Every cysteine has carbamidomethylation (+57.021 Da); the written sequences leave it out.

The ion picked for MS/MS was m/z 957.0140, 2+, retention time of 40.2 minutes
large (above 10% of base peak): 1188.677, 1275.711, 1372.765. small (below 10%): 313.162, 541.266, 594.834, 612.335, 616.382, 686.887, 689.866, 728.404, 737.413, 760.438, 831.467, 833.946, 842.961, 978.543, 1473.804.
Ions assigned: 616.38: y6, 760.44: y8, 831.47: y9, 978.54: y10, 1188.68: y12, 1275.71: y13, 1372.77: y14, 686.89: y14 2+, 1473.80: y15, 737.41: y15 2+, 842.96: y17 2+, 541.27: b5, 728.40: y15-H2O 2+, 833.95: y17-H2O 2+
Likeliest peptide: LDPNTPSPIFAGSTGGLLR, 99%
Formula: C85H137N23O27; Backbone bonds with an ion: 9 of 18; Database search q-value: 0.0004; Residues whose order the peaks leave open: L1-D2, P3-N4, P8-I9, G12-S13, T14-R19

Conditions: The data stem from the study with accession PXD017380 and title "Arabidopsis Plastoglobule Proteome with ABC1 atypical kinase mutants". This sample is of Arabidopsis thaliana origin. Recorded for this sample: strain: Col-0; time: 2.5 weeks growth; medium: soil, 16 hour photoperiod. The digesting enzyme was trypsin. MS/MS acquired on Q Exactive.